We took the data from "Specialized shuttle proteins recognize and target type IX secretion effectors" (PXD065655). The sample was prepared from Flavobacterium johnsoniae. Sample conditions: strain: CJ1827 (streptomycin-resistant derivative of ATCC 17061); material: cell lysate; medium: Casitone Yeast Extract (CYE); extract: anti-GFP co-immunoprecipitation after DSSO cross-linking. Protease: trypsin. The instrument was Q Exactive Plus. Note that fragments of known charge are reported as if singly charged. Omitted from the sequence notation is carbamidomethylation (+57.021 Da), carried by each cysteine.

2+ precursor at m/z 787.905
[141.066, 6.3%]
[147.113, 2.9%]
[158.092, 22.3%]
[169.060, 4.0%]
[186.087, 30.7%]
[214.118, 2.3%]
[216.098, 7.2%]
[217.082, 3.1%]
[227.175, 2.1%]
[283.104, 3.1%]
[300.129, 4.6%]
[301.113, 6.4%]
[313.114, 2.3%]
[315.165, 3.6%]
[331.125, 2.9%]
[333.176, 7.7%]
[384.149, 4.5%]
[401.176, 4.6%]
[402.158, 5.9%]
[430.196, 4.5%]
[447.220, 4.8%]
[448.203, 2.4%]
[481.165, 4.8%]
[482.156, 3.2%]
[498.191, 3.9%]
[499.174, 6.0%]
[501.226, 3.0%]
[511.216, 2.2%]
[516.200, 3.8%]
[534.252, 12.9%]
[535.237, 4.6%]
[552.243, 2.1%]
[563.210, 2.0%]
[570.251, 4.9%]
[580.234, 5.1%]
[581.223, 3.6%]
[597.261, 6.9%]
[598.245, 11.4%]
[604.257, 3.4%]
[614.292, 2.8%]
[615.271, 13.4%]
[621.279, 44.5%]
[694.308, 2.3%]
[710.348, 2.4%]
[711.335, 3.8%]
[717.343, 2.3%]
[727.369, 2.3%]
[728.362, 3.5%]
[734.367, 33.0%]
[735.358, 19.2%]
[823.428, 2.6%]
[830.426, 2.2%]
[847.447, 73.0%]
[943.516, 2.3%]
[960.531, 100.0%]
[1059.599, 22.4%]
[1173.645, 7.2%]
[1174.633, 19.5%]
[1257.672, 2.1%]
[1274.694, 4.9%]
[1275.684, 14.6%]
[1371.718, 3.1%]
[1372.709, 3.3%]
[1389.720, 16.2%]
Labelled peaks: y1 at 147.113, y3 at 333.176, y4 at 447.220, y5 at 534.252, y6 at 621.279, y7 at 734.367, y8 at 847.447, y9 at 960.531, y10 at 1059.599, y11 at 1173.645, y12 at 1274.694, y13 at 1389.720, b2 at 186.087, b3 at 301.113, b4 at 402.158, b5 at 516.200, b6 at 615.271, b7 at 728.362, y3-H2O at 315.165, y4-NH3 at 430.196, y6-NH3 at 604.257, y7-NH3 at 717.343, y8-NH3 at 830.426, y9-NH3 at 943.516, y12-NH3 at 1257.672, y13-H2O at 1371.718, y13-NH3 at 1372.709, b2-NH3 at 169.060, b3-H2O at 283.104, b4-H2O at 384.149, b5-H2O at 498.191, b5-NH3 at 499.174, b6-H2O at 597.261, b6-NH3 at 598.245, b7-H2O at 710.348, b7-NH3 at 711.335, b8-H2O at 823.428, a2 at 158.092, int(NV) at 214.118, int(TN) at 216.098, int(N[Deamidated]T) at 217.082, int(II) at 227.175, int(N[Deamidated]TN-H2O) at 313.114, int(N[Deamidated]TN) at 331.125
Candidate: NAN[Deamidated]TNVIILSSNGEK [weak, 60%]; or NANTN[Deamidated]VIILSSNGEK [weak, 40%]
These differ only in where the modification sits.
Protein: Protein involved in gliding motility SprC (SAMN05444388_108160, A0A1M5RIS8)
Taxon: Flavobacterium johnsoniae